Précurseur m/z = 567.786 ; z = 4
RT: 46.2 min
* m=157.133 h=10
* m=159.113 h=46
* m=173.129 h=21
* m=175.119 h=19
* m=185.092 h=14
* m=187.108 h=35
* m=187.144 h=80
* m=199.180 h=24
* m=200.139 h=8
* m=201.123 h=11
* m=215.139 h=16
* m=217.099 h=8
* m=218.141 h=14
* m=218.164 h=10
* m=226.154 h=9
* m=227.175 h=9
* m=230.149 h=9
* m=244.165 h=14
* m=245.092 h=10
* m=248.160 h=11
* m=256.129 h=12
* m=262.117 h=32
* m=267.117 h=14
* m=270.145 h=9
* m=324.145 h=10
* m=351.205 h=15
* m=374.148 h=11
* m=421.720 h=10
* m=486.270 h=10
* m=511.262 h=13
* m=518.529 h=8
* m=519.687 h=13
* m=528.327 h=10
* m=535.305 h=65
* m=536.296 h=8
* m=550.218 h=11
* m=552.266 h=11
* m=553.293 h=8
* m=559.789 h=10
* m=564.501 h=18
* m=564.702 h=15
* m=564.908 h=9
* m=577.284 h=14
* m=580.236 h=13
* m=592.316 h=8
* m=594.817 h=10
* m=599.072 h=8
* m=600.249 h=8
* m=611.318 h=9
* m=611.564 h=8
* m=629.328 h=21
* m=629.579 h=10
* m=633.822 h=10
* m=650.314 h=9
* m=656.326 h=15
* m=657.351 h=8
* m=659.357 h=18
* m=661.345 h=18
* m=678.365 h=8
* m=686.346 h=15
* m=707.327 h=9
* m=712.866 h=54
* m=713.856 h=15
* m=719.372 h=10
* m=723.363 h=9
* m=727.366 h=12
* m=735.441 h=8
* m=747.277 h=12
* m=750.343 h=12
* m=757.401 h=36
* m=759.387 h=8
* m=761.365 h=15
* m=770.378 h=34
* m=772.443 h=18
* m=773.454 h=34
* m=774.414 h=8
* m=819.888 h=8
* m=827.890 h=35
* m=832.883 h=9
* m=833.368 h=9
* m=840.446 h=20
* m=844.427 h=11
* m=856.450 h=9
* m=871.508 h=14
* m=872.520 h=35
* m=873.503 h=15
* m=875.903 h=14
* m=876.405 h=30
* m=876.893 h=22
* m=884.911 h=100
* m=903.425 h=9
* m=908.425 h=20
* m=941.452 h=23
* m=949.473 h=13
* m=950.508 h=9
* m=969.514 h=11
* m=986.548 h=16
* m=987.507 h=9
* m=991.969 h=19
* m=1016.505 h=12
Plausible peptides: {"VSVTINDDGTLHMHFSRNPK": "99%"}
PTMs: none; Theoretical neutral mass: 2267.1117 Da; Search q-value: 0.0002; Organism: Mus musculus
Assignments: 244.165 (y2), 1016.505 (y8), 577.284 (y9^2+), 633.822 (y10^2+), 712.866 (y12^2+), 770.378 (y13^2+), 827.890 (y14^2+), 552.266 (y14^3+), 884.911 (y15^2+), 941.452 (y16^2+), 991.969 (y17^2+), 187.108 (b2), 226.154 (y2-H2O), 761.365 (y13-H2O^2+), 875.903 (y15-H2O^2+), 876.405 (y15-NH3^2+), 159.113 (a2)

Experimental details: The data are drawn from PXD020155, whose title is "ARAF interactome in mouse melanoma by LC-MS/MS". The sample under study is from Mus musculus. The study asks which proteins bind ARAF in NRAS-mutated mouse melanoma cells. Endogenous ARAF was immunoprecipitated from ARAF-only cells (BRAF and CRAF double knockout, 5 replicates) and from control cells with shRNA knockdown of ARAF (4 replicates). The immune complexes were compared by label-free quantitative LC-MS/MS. Conditions of this sample: strain: NRAS-mutated mouse melanoma cells; material: cultured melanoma cells; medium: HAM F-12 with 10% fetal bovine serum; extract: anti-ARAF immunoprecipitation, on-bead tryptic digest. Peptides were produced with trypsin as the protease. Mass spectrometer: Q Exactive HF-X. Fragmentation method: HCD.